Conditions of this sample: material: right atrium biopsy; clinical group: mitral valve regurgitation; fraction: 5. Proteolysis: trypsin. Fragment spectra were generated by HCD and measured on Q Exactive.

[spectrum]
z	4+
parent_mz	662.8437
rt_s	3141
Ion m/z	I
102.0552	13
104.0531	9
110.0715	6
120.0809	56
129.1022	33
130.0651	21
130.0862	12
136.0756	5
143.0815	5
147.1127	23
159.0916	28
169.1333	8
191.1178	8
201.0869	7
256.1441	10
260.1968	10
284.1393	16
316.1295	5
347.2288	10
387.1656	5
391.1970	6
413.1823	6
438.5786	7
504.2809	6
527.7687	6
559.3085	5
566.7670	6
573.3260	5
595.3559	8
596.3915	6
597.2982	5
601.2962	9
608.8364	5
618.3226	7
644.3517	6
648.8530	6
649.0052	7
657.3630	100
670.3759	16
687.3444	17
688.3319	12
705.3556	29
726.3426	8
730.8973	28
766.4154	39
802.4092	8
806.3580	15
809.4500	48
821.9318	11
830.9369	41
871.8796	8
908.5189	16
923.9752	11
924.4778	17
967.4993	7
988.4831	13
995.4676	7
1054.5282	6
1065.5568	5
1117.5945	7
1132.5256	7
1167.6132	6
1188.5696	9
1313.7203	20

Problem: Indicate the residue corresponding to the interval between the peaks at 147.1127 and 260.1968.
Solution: Difference 113.0841, in line with leucine or isoleucine (L/I) (residue mass 113.0841).

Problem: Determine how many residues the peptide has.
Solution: Length: 22 residues.

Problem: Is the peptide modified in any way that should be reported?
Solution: None.

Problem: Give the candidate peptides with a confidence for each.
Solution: KFDLNSPWEAFPVYRQPPESLK
P(correct): 99%

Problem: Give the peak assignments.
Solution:
- imm(E), 102.0552
- imm(F), 120.0809
- y1-H2O, 129.1022
- y1-NH3, 130.0862
- imm(Y), 136.0756
- y1, 147.1127
- imm(W), 159.0916
- int. EA, 201.0869
- int. PW-CO, 256.1441
- y2, 260.1968
- int. PW, 284.1393
- int. WE, 316.1295
- y3, 347.2288
- int. WEA, 387.1656
- b3, 391.1970
- int. PWE, 413.1823
- y11 3+, 438.5786
- b4, 504.2809
- y9 2+, 559.3085
- y5, 573.3260
- b5-NH3, 601.2962
- y10 2+, 608.8364
- b5, 618.3226
- int. PVYRQ, 644.3517
- y11-NH3 2+, 648.8530
- y11 2+, 657.3630
- y6, 670.3759
- b6-H2O, 687.3444
- b6-NH3, 688.3319
- b6, 705.3556
- y12 2+, 730.8973
- y13 2+, 766.4154
- b7, 802.4092
- y14-H2O 2+, 821.9318
- y14 2+, 830.9369
- y15 2+, 923.9752
- y15 2+ isotope, 924.4778
- b8, 988.4831
- y9, 1117.5945
- b10, 1188.5696
- y11, 1313.7203
Likely interfering peptide: LVRPEVDVMC[Carbamidomethyl]TAFHDNEETFLK/4 at m/z 663.32, with b5 595.3559, b7 809.4500, b8 908.5189, y8 995.4676, y9 1132.5256